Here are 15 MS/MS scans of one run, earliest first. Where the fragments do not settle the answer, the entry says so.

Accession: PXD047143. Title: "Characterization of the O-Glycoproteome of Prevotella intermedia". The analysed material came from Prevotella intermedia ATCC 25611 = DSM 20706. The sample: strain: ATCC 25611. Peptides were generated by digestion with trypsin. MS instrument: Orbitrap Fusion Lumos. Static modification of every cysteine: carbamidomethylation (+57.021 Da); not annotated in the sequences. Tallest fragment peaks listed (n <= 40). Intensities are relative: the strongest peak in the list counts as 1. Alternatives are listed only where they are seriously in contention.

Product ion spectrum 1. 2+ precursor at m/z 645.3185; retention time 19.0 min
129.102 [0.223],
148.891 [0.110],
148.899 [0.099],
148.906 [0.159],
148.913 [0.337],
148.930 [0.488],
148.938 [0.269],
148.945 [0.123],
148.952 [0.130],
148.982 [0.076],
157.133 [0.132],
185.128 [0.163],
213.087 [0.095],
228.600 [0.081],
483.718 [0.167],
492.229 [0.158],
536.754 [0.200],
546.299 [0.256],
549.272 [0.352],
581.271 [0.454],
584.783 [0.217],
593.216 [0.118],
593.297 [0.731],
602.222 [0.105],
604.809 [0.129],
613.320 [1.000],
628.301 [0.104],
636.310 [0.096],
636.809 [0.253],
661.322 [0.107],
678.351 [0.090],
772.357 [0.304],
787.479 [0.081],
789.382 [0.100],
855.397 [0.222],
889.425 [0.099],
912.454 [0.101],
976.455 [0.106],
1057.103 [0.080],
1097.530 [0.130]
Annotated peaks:
613.320: y4
889.425: y6
976.455: y7
581.271: y9(2+)
129.102: y1-H2O
912.454: y7-CH4SO
1097.530: y9-CH4SO
549.272: y9-CH4SO(2+)
636.310: p-H2O(2+)
636.809: p-NH3(2+)
Leading candidate: KGQSFEYM[Oxidation]RK
Reliability: probable, 90%
Mods: oxidation on M8
Source protein: Asparagine--tRNA ligase (asnS, A0A2M8TUD0)
Location: 127-136

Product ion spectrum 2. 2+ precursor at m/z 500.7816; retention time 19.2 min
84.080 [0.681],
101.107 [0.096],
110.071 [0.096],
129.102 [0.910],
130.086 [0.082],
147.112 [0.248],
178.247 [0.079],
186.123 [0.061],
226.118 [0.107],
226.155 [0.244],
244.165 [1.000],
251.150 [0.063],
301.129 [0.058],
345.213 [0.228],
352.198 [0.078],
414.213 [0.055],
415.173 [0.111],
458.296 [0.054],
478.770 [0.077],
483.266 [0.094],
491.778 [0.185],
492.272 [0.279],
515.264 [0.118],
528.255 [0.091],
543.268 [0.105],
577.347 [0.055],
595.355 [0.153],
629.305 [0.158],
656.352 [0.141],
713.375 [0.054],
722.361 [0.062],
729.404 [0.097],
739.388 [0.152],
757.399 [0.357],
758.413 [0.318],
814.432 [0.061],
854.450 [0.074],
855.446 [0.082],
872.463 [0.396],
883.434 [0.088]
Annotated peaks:
147.112: y1
244.165: y2
345.213: y3
458.296: y4
595.355: y5
758.413: y6
872.463: y7
543.268: b4
656.352: b5
757.399: b6
854.450: b7
129.102: y1-H2O
130.086: y1-NH3
226.155: y2-H2O
577.347: y5-H2O
226.118: b2-NH3
739.388: b6-H2O
101.107: a1
729.404: a6
491.778: p-H2O(2+)
492.272: p-NH3(2+)
251.150: int(HL)
301.129: int(YH)
352.198: int(HLT)
414.213: int(YHL)
415.173: int(NYH)
515.264: int(YHLT)
528.255: int(NYHL)
84.080: imm(K-NH3)
110.071: imm(H)
Leading candidate: KNYHLTPK
Reliability: confident, 99%
Mods: none
Source protein: Glycosyltransferase family 1 protein (CTM62_01165, A0A2D3L4G8)
Location: 249-256

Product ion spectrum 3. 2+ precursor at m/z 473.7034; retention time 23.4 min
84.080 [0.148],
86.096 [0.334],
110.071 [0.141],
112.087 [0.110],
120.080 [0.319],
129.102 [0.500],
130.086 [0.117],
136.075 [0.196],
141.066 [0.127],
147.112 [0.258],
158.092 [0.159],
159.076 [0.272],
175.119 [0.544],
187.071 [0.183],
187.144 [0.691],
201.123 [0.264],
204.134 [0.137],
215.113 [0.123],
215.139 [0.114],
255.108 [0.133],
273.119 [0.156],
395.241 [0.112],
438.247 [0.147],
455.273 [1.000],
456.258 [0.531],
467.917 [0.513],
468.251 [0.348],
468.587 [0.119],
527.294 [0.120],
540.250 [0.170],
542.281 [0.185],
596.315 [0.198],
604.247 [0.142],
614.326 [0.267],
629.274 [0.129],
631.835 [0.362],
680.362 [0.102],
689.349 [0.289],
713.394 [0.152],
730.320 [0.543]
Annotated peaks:
147.112: y1
604.247: y4
187.071: b2
129.102: y1-H2O
130.086: y1-NH3
540.250: y4-CH4SO
159.076: a2
84.080: imm(K-NH3)
136.075: imm(Y)
Leading candidate: GEGVYM[Oxidation]M[Oxidation]K
Reliability: probable, 90%
Mods: oxidation on M6 and oxidation on M7
Source protein: Small ribosomal subunit protein bS16 (rpsP, A0A2A6ECG5)
Location: 76-83

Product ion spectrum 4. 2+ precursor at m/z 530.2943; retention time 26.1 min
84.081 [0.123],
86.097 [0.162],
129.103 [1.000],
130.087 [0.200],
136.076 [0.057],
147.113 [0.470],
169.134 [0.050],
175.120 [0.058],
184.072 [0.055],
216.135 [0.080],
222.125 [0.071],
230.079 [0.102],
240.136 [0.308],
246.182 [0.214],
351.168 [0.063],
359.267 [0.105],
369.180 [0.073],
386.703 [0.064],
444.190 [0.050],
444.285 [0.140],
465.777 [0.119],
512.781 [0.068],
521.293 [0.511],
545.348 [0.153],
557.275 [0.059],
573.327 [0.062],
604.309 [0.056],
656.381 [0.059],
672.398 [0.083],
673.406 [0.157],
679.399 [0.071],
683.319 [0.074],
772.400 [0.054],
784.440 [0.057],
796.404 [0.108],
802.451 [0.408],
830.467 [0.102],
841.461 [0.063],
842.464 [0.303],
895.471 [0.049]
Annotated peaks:
147.113: y1
246.182: y2
359.267: y3
545.348: y4
673.406: y5
802.451: y6
465.777: y7(2+)
351.168: b5(2+)
129.103: y1-H2O
130.087: y1-NH3
656.381: y5-NH3
784.440: y6-H2O
240.136: b2-H2O
369.180: b3-H2O
683.319: b5-H2O
796.404: b6-H2O
895.471: b7-H2O
521.293: p-H2O(2+)
444.190: int(EQW)
557.275: int(EQWL)
84.081: imm(K-NH3)
86.097: imm(L/I)
Leading candidate: EKEQWLVK
Reliability: confident, 99%
Mods: none
Source protein: Triosephosphate isomerase (tpiA, A0A2M8TS90)
Location: 430-437

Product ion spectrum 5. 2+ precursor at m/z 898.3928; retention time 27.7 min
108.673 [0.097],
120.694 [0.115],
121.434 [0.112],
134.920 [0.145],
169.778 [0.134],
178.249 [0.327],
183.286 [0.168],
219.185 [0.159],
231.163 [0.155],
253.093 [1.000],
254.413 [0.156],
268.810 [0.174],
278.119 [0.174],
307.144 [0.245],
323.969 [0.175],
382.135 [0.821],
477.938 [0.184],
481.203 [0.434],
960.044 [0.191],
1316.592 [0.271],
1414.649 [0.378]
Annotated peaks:
307.144: y2
1414.649: y12
253.093: b2
382.135: b3
481.203: b4
Leading candidate: DHEVAETNTSELYCK
Reliability: probable, 90%
Mods: only the fixed ones

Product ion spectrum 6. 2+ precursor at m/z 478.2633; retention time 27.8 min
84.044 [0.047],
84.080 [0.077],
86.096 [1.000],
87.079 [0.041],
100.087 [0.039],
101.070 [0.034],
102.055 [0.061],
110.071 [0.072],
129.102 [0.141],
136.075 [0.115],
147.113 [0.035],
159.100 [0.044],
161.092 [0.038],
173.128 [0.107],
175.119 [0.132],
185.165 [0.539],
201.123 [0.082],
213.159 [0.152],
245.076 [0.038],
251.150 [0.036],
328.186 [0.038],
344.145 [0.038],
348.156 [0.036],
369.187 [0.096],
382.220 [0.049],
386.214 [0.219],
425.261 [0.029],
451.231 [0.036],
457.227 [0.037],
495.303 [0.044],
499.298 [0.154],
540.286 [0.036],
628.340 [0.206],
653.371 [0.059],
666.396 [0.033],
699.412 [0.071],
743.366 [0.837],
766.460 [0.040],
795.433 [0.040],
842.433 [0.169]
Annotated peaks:
175.119: y1
386.214: y3
499.298: y4
628.340: y5
743.366: y6
842.433: y7
213.159: b2
328.186: b3
457.227: b4
369.187: y3-NH3
185.165: a2
245.076: int(DE)
344.145: int(VDE)
84.044: imm(E-H2O)
86.096: imm(L/I)
102.055: imm(E)
Leading candidate: IVDEIPNR
Reliability: confident, 99%
Mods: none

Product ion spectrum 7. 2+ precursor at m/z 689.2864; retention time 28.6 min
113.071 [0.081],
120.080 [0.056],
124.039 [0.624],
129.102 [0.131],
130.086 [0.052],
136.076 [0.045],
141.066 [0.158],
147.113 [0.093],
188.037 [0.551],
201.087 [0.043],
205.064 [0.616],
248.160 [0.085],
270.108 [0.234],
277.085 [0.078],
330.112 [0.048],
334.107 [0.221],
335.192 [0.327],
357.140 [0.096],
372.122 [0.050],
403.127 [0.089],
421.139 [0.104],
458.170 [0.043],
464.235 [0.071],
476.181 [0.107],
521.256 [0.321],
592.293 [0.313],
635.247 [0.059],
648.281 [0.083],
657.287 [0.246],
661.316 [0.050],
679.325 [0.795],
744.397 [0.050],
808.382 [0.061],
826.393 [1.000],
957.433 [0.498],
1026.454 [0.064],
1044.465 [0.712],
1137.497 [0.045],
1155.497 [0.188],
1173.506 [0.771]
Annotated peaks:
147.113: y1
248.160: y2
335.192: y3
464.235: y4
521.256: y5
592.293: y6
679.325: y7
826.393: y8
957.433: y9
1044.465: y10
1173.506: y11
205.064: b2
334.107: b3
421.139: b4
129.102: y1-H2O
130.086: y1-NH3
661.316: y7-H2O
808.382: y8-H2O
1026.454: y10-H2O
1155.497: y11-H2O
141.066: b2-CH4SO
270.108: b3-CH4SO
357.140: b4-CH4SO
403.127: b4-H2O
635.247: b6-CH4SO
657.287: p-CH4SO(2+)
277.085: int(M[Oxidation]E)
120.080: imm(F)
Leading candidate: GM[Oxidation]ESMFSAGESTK
Reliability: confident, 99%
Mods: oxidation on M2
Source protein: ATP-dependent zinc metalloprotease FtsH (ftsH, A0A2G9IGA4)
Location: 36-48

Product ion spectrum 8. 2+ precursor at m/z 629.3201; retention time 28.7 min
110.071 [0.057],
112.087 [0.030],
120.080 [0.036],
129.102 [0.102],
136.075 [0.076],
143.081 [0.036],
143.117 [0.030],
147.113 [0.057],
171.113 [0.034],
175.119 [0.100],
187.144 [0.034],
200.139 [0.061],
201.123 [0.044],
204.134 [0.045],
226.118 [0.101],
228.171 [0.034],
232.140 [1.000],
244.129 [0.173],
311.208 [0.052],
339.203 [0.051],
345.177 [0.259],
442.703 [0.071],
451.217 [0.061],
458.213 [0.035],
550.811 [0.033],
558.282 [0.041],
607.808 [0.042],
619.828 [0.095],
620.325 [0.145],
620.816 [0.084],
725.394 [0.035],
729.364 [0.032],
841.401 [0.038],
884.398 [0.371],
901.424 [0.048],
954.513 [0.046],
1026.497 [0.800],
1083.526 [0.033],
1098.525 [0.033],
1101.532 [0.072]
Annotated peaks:
175.119: y1
232.140: y2
345.177: y5(2+)
901.424: y7
451.217: y7(2+)
558.282: y9(2+)
143.081: b2
244.129: b3
725.394: b7
1026.497: b9
1083.526: b10
884.398: y7-NH3
442.703: y7-NH3(2+)
1098.525: y9-NH3
226.118: b3-H2O
339.203: b4-H2O
458.213: int(DRW)
112.087: imm(R-NH3)
Leading candidate: AATIPDRWDGR
Reliability: confident, 99%
Mods: none

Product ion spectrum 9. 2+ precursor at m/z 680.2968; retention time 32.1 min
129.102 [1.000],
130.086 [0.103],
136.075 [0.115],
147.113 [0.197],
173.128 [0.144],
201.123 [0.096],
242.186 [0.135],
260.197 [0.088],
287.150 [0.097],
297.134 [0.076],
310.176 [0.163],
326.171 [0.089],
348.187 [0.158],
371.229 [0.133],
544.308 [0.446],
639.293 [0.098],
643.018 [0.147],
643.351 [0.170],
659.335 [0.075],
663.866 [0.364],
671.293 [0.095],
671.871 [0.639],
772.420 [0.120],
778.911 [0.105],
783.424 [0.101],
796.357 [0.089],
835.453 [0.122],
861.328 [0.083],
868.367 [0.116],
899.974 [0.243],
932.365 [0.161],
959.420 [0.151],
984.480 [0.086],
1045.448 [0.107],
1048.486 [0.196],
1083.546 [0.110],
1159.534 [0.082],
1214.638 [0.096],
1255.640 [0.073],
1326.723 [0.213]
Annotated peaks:
147.113: y1
861.328: y7
932.365: y8
1045.448: y9
129.102: y1-H2O
130.086: y1-NH3
868.367: y8-CH4SO
297.134: b2-H2O
287.150: a2
671.293: p-H2O(2+)
136.075: imm(Y)
Leading candidate: QWIADDSYM[Oxidation]SK
Reliability: probable, 90%
Mods: oxidation on M9
Probably co-isolated: IKELTEPETVKLDPVSNK [z=3] - b2 242.186, y3 348.187, b3 371.229, y5 544.308, y6 659.335, y7 772.420, y12 1326.723

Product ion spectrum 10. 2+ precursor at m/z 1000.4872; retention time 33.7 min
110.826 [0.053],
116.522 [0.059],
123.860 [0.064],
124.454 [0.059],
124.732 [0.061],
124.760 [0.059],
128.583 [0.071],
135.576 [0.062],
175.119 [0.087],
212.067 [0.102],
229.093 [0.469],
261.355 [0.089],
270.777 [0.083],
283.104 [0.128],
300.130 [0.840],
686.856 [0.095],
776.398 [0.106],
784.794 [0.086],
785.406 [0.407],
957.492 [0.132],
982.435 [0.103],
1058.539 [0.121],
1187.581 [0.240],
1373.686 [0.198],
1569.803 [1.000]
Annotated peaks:
175.119: y1
957.492: y8
1058.539: y9
1187.581: y10
1373.686: y12
1569.803: y14
785.406: y14(2+)
229.093: b2
300.130: b3
776.398: y14-H2O(2+)
212.067: b2-NH3
283.104: b3-NH3
Leading candidate: NNAMPVSVETAQHTTIMR
Reliability: probable, 90%
Mods: none

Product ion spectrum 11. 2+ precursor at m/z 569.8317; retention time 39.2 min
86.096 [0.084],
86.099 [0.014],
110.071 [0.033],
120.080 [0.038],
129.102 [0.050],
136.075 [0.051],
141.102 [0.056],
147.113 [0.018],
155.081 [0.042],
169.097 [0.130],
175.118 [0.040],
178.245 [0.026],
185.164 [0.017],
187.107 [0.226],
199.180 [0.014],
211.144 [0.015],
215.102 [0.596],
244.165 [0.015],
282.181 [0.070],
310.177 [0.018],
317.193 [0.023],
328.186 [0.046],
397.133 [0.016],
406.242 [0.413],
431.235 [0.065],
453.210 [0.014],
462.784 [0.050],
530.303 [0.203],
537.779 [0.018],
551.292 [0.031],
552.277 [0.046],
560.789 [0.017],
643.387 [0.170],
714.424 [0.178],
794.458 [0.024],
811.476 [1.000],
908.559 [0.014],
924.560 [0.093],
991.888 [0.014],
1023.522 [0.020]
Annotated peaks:
147.113: y1
811.476: y7
406.242: y7(2+)
924.560: y8
462.784: y8(2+)
215.102: b2
328.186: b3
129.102: y1-H2O
310.177: b3-H2O
187.107: a2
86.096: imm(L/I)
110.071: imm(H)
Leading candidate: VDIHKGDVKK
Reliability: probable, 85%
Mods: none
Source protein: Relaxase (CTM50_01665, A0A2D3N974)
Location: 168-177

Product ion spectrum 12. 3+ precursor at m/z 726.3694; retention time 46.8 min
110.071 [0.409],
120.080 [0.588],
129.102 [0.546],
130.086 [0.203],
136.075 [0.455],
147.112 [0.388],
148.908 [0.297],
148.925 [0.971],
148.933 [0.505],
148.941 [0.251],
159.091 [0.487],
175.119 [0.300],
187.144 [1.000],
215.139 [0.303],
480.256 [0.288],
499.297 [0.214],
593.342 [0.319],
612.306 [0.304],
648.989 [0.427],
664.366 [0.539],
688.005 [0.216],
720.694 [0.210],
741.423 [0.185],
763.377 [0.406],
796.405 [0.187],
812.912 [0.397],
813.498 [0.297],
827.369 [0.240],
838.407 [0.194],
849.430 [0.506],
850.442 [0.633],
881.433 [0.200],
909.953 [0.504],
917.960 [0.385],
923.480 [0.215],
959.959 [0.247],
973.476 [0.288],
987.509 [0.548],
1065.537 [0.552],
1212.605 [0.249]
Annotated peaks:
147.112: y1
664.366: y5
850.442: y6
1065.537: y8
1212.605: y9
849.430: y13(2+)
917.960: y14(2+)
612.306: y14(3+)
215.139: b2
480.256: b4
593.342: b5
129.102: y1-H2O
130.086: y1-NH3
973.476: y15-NH3(2+)
187.144: a2
720.694: p-NH3(3+)
110.071: imm(H)
120.080: imm(F)
159.091: imm(W)
Leading candidate: TLQHIEDKFSQWFEQIK
Reliability: confident, 99%
Mods: none

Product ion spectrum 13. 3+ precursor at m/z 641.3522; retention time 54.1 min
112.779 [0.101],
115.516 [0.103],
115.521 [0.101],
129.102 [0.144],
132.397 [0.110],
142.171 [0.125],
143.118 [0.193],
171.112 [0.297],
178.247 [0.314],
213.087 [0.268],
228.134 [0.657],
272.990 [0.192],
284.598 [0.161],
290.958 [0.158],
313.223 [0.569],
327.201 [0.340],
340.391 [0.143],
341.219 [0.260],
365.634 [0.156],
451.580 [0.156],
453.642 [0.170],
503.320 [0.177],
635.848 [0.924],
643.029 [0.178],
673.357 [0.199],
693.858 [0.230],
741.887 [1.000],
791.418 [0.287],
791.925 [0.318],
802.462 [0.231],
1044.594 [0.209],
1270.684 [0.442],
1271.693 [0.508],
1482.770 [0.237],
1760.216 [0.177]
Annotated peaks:
503.320: y4
802.462: y7
1044.594: y9
1270.684: y11
635.848: y11(2+)
1482.770: y13
741.887: y13(2+)
791.418: y14(2+)
171.112: b2
228.134: b3
341.219: b4
129.102: y1-H2O
143.118: a2
313.223: a4
213.087: int(PD)
327.201: int(GGIV)
791.925: y14(2+)+i
1271.693: y11+i
Leading candidate: LGGIVPDPEEIVEALKDK
Reliability: probable, 90%
Mods: none

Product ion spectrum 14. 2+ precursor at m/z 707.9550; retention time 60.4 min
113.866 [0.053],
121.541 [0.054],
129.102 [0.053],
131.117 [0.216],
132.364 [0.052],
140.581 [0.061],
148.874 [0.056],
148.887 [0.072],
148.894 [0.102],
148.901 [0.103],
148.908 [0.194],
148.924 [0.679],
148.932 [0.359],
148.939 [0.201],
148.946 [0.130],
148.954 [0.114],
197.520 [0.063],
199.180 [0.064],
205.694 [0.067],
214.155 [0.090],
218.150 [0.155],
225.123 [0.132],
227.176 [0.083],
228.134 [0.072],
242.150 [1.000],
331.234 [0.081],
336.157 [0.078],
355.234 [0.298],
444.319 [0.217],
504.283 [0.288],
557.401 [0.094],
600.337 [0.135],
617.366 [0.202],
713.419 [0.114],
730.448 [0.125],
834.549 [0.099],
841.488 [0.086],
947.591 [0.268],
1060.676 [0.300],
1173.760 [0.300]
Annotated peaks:
218.150: y2
331.234: y3
444.319: y4
557.401: y5
947.591: y8
1060.676: y9
1173.760: y10
242.150: b2
355.234: b3
129.102: y1-H2O
225.123: b2-NH3
841.488: b7-NH3
214.155: a2
199.180: int(LL-CO)
227.176: int(LL)
228.134: int(LN)
504.283: int(LLNY)
Leading candidate: LQLLNYLIIIAK
Reliability: confident, 99%
Mods: none

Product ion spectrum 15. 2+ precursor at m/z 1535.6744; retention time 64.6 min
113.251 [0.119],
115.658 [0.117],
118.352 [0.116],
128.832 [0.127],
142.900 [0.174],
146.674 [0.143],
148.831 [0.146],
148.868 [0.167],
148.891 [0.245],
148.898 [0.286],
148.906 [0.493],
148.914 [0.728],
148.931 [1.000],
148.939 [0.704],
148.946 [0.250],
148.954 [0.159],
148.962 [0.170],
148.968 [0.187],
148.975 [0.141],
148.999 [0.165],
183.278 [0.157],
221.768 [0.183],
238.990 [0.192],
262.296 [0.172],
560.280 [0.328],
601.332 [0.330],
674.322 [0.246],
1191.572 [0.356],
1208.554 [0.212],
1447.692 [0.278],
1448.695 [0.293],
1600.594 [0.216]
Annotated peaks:
560.280: y5
674.322: y6
1191.572: y11
1447.692: y13
1448.695: y13+i
Leading candidate: DNEVNDM[Oxidation]MATMNQIQQGFAEINAAENR
Reliability: unlikely, 20%
Runners-up: DNEVNDMM[Oxidation]ATMNQIQQGFAEINAAENR [unlikely, 20%]; DNEVNDMMATM[Oxidation]NQIQQGFAEINAAENR [unlikely, 15%]
The peaks do not settle the modification site.